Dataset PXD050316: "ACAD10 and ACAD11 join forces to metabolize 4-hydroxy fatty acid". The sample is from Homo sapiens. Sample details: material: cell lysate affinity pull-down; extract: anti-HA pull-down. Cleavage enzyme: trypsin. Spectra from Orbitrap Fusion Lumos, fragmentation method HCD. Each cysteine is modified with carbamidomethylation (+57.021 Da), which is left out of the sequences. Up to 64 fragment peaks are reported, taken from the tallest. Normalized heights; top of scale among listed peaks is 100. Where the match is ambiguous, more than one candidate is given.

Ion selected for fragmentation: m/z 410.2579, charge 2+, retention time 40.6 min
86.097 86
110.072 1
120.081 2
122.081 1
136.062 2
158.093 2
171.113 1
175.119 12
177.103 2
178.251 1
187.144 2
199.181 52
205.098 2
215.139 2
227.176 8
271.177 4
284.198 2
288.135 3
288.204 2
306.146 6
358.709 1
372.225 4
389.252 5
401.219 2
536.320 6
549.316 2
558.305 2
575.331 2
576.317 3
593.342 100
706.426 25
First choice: LLGFTLR
How sure: firm
PTMs: none
Calculated mass: 818.5014 Da
Mass error: -0.2 ppm
Share of listed intensity explained: 96%
Bond coverage: 6 of 6
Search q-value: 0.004
Precursor neutral mass: 818.501 Da
Specificity: one end was not made by the enzyme
Order not shown by the fragments: none
Peak assignments:
593.342,y5
86.097,Imm-L/I
199.181,a2
706.426,y6
175.119,y1
227.176,b2
536.320,y4
306.146,int GFT
389.252,y3
271.177,y2-NH3
372.225,y3-NH3
576.317,y5-NH3
288.135,int GFT-H2O
215.139,int TL
120.081,Imm-F
158.093,y1-NH3
575.331,y5-H2O
187.144,int TL-CO
288.204,y2
205.098,int GF
177.103,int GF-CO
284.198,b3
171.113,int LG